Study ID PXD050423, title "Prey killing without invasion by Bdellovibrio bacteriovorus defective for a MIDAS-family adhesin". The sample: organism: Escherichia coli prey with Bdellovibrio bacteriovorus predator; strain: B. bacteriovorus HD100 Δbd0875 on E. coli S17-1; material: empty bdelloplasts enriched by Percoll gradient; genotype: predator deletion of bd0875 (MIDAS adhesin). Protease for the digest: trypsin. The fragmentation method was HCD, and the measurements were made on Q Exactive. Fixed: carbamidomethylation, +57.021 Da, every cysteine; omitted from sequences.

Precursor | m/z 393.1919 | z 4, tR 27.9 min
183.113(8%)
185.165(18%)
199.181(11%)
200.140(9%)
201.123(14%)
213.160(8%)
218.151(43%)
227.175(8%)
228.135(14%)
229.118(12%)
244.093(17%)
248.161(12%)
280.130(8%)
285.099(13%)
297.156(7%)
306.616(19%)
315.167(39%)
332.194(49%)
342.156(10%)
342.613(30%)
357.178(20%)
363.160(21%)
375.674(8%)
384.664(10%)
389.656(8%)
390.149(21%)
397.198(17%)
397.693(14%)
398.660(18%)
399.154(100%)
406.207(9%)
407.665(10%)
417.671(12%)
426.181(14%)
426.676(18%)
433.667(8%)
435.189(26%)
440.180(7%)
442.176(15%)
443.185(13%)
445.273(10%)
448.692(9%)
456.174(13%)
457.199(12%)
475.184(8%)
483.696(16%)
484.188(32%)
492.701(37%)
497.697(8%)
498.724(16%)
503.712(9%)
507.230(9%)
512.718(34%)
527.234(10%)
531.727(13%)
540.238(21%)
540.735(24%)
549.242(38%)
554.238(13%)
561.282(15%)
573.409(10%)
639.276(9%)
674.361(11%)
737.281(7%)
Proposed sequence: IDQLSSDVQTLNAK with a calcium ion in place of two protons (+37.947 Da); the site is not settled
Match probability: 40%
Measured neutral mass: 1568.738 Da
Fragment matches: 218.151 (y2), 332.194 (y3), 445.273 (y4), 507.230 (y9++), 229.118 (b2), 357.178 (b3), 200.140 (y2-H2O), 315.167 (y3-NH3), 498.724 (y9-NH3++), 201.123 (a2)